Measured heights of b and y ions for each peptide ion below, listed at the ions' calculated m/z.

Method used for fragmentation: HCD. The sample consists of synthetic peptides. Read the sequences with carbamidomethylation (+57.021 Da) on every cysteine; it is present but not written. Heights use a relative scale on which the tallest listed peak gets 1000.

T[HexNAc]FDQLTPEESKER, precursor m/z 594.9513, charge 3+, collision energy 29
-----
175.119:50 "y1"
437.717:70 "y7(2+)"
519.289:30 "y4"
544.783:50 "y9(2+)"
608.812:150 "y10(2+)"
648.331:30 "y5"
666.326:330 "y11(2+)"
874.427:1000 "y7"
975.474:550 "y8"
1088.558:210 "y9"
1331.644:50 "y11"
-----

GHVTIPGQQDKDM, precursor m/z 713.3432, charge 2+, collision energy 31
-----
195.088:770 "b2"
265.085:10 "y2"
294.156:450 "b3"
393.180:60 "y3"
395.204:260 "b4"
508.207:40 "y4"
508.288:190 "b5"
636.266:40 "y5"
638.818:60 "b12(2+)"
684.832:20 "y12(2+)"
790.421:10 "b8"
821.346:40 "y7"
918.399:1000 "y8"
1031.483:90 "y9"
1033.506:20 "b10"
1132.530:180 "y10"
1231.599:140 "y11"
-----

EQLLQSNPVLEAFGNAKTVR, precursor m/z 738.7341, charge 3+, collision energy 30
-----
175.119:240 "y1"
258.108:1000 "b2"
274.187:90 "y2"
344.709:20 "y6(2+)"
371.193:550 "b3"
375.235:270 "y3"
484.277:100 "b4"
612.335:80 "b5"
688.410:230 "y6"
699.367:140 "b6"
701.396:40 "y13(2+)"
758.418:970 "y14(2+)"
801.934:590 "y15(2+)"
865.963:230 "y16(2+)"
922.505:160 "y17(2+)"
979.047:130 "y18(2+)"
1515.828:190 "y14"
1602.860:40 "y15"
-----

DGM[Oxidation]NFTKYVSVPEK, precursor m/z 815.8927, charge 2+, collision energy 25
-----
147.113:90 "y1"
276.155:30 "y2"
320.091:30 "b3"
373.208:1000 "y3"
434.134:30 "b4"
472.277:50 "y4"
559.309:100 "y5"
581.202:50 "b5"
656.351:30 "y11(2+)"
658.377:40 "y6"
682.250:30 "b6"
729.869:20 "y12(2+)"
758.379:230 "y13(2+)"
821.440:70 "y7"
949.535:30 "y8"
973.408:20 "b8"
1050.583:60 "y9"
1072.477:60 "b9"
1159.509:40 "b10"
1197.651:20 "y10"
1258.577:130 "b11"
-----